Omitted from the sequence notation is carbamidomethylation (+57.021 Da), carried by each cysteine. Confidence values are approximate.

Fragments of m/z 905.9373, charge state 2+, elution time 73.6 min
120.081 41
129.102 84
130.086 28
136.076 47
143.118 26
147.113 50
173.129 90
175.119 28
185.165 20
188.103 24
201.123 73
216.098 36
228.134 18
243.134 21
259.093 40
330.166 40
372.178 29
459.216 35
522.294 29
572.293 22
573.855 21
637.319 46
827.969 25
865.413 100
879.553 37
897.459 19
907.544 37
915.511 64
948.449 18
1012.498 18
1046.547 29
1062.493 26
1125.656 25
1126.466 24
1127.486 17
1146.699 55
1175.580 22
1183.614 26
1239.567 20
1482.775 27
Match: SLEELLNM(+15.99)PMDDFIK (prob. 0.99)
Modified residues: oxidation on M8; Monoisotopic mass: 1809.8529 Da; Bond coverage: 7 of 14; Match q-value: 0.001; Measured neutral mass: 1809.860 Da
Ion assignments: 865.413 -> y7; 173.129 -> a2; 129.102 -> y1-H2O; 201.123 -> b2; 147.113 -> y1; 637.319 -> y5; 120.081 -> F immonium; 330.166 -> b3; 372.178 -> LEE internal; 522.294 -> y4; 130.086 -> y1-NH3; 1062.493 -> y9-CH4SO; 1175.580 -> y10-CH4SO; 572.293 -> b5; 1239.567 -> y10; 948.449 -> y8-CH4SO

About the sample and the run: Sample details: organism: Metallosphaera javensis; material: whole cells; treatment: none (host monoculture). Proteolysis was carried out with trypsin. Fragmentation by HCD; spectra measured on Orbitrap Exploris 480.